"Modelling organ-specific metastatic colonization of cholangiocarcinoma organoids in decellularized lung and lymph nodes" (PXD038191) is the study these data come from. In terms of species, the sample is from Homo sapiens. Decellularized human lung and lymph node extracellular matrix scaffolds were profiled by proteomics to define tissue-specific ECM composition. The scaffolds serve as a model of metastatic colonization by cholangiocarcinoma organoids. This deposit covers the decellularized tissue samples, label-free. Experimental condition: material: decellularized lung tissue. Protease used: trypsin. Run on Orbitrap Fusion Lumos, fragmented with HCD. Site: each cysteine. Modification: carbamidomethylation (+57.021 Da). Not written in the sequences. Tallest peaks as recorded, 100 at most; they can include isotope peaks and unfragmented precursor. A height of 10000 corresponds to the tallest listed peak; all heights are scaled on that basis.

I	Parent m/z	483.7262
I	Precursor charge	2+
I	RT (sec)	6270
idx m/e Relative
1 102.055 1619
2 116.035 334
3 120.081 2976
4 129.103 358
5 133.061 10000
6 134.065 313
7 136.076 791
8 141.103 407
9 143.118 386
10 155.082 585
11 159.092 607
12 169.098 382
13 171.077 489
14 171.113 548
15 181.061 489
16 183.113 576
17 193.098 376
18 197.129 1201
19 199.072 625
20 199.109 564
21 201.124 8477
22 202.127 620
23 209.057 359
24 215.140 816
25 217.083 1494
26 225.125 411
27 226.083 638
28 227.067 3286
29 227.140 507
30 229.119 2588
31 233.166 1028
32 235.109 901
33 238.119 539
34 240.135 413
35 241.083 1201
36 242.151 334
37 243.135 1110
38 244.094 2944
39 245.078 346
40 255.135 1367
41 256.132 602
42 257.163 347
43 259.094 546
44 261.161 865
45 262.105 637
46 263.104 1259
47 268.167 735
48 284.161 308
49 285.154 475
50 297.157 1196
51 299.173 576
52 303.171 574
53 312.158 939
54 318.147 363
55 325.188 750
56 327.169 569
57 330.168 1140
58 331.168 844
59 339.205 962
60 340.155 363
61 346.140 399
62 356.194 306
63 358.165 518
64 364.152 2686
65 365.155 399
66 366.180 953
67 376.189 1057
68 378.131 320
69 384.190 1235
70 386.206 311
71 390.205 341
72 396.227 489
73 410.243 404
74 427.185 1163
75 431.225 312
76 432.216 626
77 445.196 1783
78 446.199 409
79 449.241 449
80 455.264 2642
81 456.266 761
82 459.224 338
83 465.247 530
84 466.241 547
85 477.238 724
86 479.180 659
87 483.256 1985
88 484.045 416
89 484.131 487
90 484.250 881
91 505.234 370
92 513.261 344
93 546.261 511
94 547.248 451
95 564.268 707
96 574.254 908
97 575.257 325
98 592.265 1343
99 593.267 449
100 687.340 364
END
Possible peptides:
* DLTDFLEN (secure, 99%)
Modified residues: none; Chemical formula: C42H63N9O17; Precursor error: +3.8 ppm; Bonds covered: 6 of 7; Termini: one end was not made by the enzyme; Order taken from the database: D1-L2
What each peak is: 133.061 y1, 262.105 y2, 229.119 b2, 330.168 b3, 445.196 b4, 592.265 b5, 116.035 y1-17, 244.094 y2-18, 245.078 y2-17, 358.165 y3-17, 505.234 y4-17, 312.158 b3-18, 427.185 b4-18, 574.254 b5-18, 687.340 b6-18, 201.124 a2, 564.268 a5, 346.140 int(TDF-18), 364.152 int(TDF), 376.189 int(DFL), 390.205 int(FLE), 477.238 int(LTDF), 102.055 E immonium, 120.081 F immonium, 134.065 y1 M+1, 202.127 a2 M+1, 365.155 int(TDF) M+1, 446.199 b4 M+1, 575.257 b5-18 M+1, 593.267 b5 M+1